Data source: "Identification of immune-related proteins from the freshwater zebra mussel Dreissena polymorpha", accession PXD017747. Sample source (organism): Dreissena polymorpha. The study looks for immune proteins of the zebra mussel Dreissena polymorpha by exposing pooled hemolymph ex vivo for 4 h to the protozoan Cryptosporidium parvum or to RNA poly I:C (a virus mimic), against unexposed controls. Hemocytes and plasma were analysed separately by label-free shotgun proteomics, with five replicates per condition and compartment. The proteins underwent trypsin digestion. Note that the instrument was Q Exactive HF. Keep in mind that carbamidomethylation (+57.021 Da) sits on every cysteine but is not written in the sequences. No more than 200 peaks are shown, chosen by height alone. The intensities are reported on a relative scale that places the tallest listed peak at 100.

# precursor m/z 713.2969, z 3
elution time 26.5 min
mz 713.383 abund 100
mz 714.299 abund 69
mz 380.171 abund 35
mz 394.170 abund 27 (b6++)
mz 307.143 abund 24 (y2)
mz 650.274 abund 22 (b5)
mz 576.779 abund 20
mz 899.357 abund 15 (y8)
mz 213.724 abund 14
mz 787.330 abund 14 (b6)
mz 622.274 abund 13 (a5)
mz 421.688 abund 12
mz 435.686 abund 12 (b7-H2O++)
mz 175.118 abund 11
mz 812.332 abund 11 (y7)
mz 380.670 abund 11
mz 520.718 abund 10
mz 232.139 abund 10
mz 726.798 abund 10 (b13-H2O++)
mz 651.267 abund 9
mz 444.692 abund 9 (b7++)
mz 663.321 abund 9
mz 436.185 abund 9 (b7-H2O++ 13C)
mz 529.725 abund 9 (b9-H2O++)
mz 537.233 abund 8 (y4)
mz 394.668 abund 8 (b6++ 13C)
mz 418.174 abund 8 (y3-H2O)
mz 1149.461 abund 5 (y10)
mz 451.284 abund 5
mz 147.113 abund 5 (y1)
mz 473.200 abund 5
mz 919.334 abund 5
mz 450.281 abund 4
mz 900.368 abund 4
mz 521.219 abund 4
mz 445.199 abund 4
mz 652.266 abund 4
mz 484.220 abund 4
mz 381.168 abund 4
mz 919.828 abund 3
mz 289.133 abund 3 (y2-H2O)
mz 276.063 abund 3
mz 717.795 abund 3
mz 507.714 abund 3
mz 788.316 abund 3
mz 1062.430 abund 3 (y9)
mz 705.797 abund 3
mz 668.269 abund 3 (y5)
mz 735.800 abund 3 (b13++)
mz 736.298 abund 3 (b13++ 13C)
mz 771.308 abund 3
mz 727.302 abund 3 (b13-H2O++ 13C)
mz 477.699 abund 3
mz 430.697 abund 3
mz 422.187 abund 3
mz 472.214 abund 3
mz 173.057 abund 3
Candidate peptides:
- CREGFHTTSYSGSMTECK (firm)
Calculated monoisotopic mass: 2136.8663 Da
Mass error: +1.2 ppm
Order taken from the database: C1-F5, G12-S13, T15-E16